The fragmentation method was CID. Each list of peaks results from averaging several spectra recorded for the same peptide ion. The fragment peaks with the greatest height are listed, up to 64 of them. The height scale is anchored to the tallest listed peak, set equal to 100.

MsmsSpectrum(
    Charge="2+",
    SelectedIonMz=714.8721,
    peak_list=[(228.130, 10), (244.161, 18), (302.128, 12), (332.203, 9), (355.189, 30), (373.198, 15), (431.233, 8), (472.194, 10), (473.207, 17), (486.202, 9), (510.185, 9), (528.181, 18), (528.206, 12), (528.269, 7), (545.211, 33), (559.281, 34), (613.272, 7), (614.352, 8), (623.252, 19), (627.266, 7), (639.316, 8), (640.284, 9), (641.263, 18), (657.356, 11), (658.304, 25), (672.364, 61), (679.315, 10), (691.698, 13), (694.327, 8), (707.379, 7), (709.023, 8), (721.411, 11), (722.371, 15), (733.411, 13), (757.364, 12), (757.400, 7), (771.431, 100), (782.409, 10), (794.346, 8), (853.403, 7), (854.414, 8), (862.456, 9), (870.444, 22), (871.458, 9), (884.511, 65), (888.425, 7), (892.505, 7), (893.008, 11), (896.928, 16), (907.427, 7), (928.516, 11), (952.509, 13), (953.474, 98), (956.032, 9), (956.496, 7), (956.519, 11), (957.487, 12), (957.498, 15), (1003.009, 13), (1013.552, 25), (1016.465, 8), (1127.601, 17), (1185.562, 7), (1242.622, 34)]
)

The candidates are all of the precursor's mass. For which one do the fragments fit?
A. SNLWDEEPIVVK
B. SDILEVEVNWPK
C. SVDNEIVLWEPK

Select C (SVDNEIVLWEPK).

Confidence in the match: 99%
Identified fragments:
m/z 244.16: y2
m/z 373.20: y3
m/z 559.28: y4
m/z 672.36: y5
m/z 771.43: y6
m/z 884.51: y7
m/z 1013.55: y8
m/z 1127.60: y9
m/z 1242.62: y10
m/z 302.13: b3
m/z 545.21: b5
m/z 658.30: b6
m/z 757.36: b7
m/z 870.44: b8
m/z 1185.56: b10
m/z 355.19: y3-18
m/z 528.18: b5-17
m/z 640.28: b6-18
m/z 641.26: b6-17
m/z 472.19: int DNEI
m/z 528.27: int VLWE
m/z 871.46: b8 isotope